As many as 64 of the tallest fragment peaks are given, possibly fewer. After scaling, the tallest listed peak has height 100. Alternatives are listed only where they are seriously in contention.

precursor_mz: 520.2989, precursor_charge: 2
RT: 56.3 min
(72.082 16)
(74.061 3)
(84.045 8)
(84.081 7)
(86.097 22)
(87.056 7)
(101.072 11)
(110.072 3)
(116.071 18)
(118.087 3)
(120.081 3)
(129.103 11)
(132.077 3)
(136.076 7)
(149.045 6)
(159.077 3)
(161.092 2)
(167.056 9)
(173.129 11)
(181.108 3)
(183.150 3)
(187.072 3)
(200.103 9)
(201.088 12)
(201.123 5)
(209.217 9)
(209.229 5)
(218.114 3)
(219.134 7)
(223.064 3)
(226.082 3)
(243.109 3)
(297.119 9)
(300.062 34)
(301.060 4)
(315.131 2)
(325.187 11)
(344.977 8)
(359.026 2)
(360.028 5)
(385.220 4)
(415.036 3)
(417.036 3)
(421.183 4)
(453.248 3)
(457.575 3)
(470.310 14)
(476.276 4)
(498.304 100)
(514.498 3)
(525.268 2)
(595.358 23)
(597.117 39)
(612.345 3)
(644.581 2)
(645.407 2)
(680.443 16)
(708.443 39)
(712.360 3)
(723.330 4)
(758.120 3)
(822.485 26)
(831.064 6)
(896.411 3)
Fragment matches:
Imm-V	72.082
Imm-E-H2O	84.045
Imm-L/I	86.097
Imm-N	87.056
Imm-Q	101.072
y2-H2O	200.103
y2-NH3	201.088
y2	218.114
int NQ	243.109
y3-NH3	315.131
int PLN	325.187
b3	385.220
int PLNQ	453.248
a4	470.310
b4	498.304
y5-NH3	525.268
b5	595.358
a6	680.443
b6	708.443
b7	822.485
Proposed sequence: REVLPLNQA [99%]
Formula: C45H78N14O14
Monoisotopic mass: 1038.5822 Da
Backbone bonds with an ion: 5 of 8
From protein: Protein ABHD14A (ABHD14A, Q9BUJ0)
Location: 84-92
Species: Homo sapiens
Neutral mass: 1038.583 Da
Residues whose order the peaks leave open: R1-V3, Q8-A9

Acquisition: The sample originates from Homo sapiens. Experimental condition: material: ovarian tumor tissue; clinical group: high-grade serous ovarian carcinoma; extract: MHC class I immunoprecipitated peptides (W6/32). No protease step here; the peptides were measured undigested. The mass spectrometer was Q Exactive HF.